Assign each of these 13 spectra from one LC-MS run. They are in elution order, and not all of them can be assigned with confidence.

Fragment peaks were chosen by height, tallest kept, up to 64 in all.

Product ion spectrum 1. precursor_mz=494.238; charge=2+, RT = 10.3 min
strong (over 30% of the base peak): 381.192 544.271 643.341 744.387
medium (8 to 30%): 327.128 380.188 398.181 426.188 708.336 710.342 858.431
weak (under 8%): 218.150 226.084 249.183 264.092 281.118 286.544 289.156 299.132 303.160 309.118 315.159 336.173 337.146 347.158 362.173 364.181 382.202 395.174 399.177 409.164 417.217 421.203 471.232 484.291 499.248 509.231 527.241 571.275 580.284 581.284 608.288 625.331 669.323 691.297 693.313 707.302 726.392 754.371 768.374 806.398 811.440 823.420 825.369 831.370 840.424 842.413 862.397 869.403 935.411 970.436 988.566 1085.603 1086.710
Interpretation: ENTVYYAK (confidence 95%)
Mods: none; Intensity explained: 50%; Bonds covered: 5 of 7; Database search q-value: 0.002; From protein: mitochondrial processing peptidase (PDIGIT_LOCUS12868, A0A9W4UPE9); Location: 125-132; Organism: Periconia digitata; Measured neutral mass: 986.461 Da; Order not shown by the fragments: A7-K8
Fragment ions: {"y2": 218.150, "b2-H2O": 226.084, "b3-H2O": 327.128, "y3-NH3": 364.181, "y7-NH3²⁺": 421.203, "y4-NH3": 527.241, "y4": 544.271, "y5": 643.341, "y6": 744.387, "y7-H2O": 840.424, "y7": 858.431}

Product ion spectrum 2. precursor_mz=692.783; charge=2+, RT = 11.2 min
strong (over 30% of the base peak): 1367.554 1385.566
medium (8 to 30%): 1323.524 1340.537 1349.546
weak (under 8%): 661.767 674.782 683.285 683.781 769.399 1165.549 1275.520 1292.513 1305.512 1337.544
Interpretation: unassigned
Measured neutral mass: 1383.551 Da

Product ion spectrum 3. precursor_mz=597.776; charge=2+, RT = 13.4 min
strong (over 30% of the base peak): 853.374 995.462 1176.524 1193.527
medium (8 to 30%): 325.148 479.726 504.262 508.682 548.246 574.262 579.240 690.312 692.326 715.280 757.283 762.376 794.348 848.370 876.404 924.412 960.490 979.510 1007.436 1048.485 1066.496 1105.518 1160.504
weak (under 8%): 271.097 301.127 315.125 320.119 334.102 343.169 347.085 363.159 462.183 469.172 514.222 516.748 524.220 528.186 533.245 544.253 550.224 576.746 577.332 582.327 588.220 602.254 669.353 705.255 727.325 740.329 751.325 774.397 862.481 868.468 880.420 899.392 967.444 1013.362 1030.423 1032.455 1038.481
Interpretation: QAAAYDNWQK (confidence 95%)
Mods: none; Intensity explained: 27%; Bonds covered: 5 of 9; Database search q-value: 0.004; From protein: Uncharacterized protein (PDIGIT_LOCUS1232, A0A9W4XPU3); Location: 55-64; Organism: Periconia digitata; Measured neutral mass: 1193.537 Da; Order not shown by the fragments: D6-K10
Fragment ions: {"b4-NH3": 325.148, "b6-H2O": 602.254, "y5": 690.312, "y6": 853.374, "y7": 924.412, "y8": 995.462, "b9-H2O": 1030.423, "y9-H2O": 1048.485, "y9": 1066.496}

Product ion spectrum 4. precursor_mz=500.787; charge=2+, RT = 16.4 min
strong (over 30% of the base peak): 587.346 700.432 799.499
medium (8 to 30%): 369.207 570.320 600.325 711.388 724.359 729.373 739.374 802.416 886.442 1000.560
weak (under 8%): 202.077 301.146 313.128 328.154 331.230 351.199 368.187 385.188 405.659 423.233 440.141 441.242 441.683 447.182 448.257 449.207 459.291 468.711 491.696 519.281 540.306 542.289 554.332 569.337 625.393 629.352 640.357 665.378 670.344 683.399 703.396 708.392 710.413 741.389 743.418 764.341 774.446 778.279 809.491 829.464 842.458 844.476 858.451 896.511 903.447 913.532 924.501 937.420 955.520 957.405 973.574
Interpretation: unassigned
Measured neutral mass: 999.559 Da

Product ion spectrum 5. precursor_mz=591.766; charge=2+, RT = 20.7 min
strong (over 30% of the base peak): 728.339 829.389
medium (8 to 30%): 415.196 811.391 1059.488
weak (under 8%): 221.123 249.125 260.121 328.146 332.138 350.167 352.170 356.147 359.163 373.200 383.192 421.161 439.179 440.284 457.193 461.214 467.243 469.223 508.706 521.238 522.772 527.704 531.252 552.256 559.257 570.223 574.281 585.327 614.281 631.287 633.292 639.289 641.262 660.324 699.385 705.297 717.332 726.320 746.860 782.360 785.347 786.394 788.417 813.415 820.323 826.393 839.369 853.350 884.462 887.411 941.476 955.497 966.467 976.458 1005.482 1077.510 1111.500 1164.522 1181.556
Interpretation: unassigned
Measured neutral mass: 1181.517 Da

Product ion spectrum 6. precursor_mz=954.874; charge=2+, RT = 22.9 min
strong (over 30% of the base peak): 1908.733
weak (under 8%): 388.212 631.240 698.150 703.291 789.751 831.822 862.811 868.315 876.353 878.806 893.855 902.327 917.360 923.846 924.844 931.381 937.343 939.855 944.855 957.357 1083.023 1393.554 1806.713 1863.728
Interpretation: unassigned
Measured neutral mass: 1907.733 Da

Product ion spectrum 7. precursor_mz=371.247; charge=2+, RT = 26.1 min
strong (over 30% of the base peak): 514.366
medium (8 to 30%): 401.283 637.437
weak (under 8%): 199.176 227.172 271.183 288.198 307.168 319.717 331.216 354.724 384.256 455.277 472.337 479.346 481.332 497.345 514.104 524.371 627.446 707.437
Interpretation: unassigned
Measured neutral mass: 740.479 Da

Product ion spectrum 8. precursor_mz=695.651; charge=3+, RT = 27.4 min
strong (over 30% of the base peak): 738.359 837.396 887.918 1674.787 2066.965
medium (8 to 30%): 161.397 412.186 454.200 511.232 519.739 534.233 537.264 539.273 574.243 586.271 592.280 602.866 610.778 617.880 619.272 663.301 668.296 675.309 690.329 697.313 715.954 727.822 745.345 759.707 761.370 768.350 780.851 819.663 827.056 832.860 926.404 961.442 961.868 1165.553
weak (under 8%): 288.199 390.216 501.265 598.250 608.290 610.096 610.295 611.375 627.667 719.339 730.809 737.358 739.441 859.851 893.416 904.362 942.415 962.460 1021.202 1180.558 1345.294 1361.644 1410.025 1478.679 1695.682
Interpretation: YFTPSSTHNEALEAFSAGR (confidence 80%)
Measured neutral mass: 2083.931 Da
Fragment ions: {"b3": 412.186, "b10-NH3²⁺": 574.243, "y17³⁺": 592.280, "y7-H2O": 719.339, "b13-NH3²⁺": 730.809, "y7": 737.358, "y14²⁺": 745.345, "y16²⁺": 837.396, "y17²⁺": 887.918, "y18²⁺": 961.442}

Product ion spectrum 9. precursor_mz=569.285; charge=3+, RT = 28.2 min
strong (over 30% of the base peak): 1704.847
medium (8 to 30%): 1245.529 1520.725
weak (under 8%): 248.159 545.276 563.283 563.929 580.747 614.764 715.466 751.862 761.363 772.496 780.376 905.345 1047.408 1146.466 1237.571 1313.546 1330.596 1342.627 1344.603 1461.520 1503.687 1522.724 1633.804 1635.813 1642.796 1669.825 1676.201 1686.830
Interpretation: unassigned
Measured neutral mass: 1704.833 Da

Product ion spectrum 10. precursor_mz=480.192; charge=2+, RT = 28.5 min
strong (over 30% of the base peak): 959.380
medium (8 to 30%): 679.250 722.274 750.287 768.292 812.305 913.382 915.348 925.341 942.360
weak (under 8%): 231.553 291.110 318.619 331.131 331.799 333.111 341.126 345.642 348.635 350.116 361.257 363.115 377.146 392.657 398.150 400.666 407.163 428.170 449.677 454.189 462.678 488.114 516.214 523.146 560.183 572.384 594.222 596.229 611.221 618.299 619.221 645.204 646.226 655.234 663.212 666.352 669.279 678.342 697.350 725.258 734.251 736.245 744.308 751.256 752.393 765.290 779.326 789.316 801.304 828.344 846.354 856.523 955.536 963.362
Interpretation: no reliable match
Measured neutral mass: 958.369 Da

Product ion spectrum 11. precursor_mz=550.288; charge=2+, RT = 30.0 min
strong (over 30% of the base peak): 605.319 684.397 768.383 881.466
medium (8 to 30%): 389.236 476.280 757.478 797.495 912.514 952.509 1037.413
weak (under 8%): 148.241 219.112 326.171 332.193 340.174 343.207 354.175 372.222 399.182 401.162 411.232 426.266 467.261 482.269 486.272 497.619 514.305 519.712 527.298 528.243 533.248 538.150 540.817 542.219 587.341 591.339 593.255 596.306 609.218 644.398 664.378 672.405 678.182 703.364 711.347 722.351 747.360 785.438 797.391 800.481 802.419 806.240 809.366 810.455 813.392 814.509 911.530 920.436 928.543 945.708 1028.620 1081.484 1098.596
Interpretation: unknown
Measured neutral mass: 1098.561 Da

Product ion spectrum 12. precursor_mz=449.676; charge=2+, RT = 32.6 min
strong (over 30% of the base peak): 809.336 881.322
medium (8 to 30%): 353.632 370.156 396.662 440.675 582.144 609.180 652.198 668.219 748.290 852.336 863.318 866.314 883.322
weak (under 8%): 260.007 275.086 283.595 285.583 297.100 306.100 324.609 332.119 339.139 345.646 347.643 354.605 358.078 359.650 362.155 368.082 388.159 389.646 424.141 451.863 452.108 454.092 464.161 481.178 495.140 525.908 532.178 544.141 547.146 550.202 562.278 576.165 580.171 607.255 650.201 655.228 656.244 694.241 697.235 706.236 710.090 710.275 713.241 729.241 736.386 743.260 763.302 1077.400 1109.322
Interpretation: unassigned
Measured neutral mass: 897.337 Da

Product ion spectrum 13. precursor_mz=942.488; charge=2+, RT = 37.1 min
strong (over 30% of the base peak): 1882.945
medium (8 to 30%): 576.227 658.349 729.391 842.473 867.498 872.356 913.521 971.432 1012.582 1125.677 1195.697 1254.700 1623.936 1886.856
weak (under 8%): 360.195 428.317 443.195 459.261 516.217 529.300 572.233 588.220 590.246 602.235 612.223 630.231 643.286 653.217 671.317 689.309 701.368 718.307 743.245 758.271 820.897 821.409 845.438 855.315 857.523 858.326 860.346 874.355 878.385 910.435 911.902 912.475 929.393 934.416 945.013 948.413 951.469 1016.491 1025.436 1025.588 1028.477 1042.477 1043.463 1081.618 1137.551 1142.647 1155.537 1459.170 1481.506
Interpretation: METVDLPEIAQGQVLIK (confidence 45%)
Measured neutral mass: 1882.961 Da
Fragment ions: {"b4-H2O": 443.195, "b5": 576.227, "b6-H2O": 671.317, "b6": 689.309, "b9": 1028.477, "y10-NH3": 1081.618, "y11": 1195.697, "y15": 1623.936}

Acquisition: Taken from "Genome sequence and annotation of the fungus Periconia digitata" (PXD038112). Organism(s): Periconia digitata. Experimental condition: strain: Y3 (CNCM I-4278); material: mycelium. enzyme=trypsin. The experiment used timsTOF Pro as its mass spectrometer.